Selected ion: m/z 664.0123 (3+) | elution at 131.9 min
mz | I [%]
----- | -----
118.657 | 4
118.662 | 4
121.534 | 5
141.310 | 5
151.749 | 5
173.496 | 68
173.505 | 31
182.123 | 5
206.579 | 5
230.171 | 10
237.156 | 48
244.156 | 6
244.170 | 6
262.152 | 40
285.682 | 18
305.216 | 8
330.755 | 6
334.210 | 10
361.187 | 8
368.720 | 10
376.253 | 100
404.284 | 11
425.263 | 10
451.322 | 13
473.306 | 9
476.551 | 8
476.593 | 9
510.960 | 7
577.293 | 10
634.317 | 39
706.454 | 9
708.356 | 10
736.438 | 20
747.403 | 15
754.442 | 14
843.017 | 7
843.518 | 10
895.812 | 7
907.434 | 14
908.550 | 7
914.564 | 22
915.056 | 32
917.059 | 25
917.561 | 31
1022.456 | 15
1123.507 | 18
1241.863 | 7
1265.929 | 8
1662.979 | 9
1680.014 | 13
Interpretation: (+304.21)-APPPSLTDC(+57.02)IGTVDSR
How sure: 99%
Modifications: a TMTpro tag on the N-terminus and carbamidomethylation on C9; Monoisotopic mass: 1989.0162 Da; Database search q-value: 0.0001; Source protein: Charged multivesicular body protein 5 (Chmp5, Q9D7S9); Position in protein: 12-27; Species: Mus musculus; Order not fixed by the main ion series: P3-S5, T12-D14, S15-R16
Annotated peaks:
y2: 262.152
intact tag: 305.216
b1: 376.253
b2: 473.306
y5: 577.293
y6: 634.317
b5-H2O: 736.438
y7: 747.403
b5: 754.442
y8: 907.434
y9: 1022.456
y10: 1123.507

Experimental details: The material is from Mus musculus. Cleavage enzyme: trypsin. The instrument was Orbitrap Fusion, and the fragmentation method was HCD.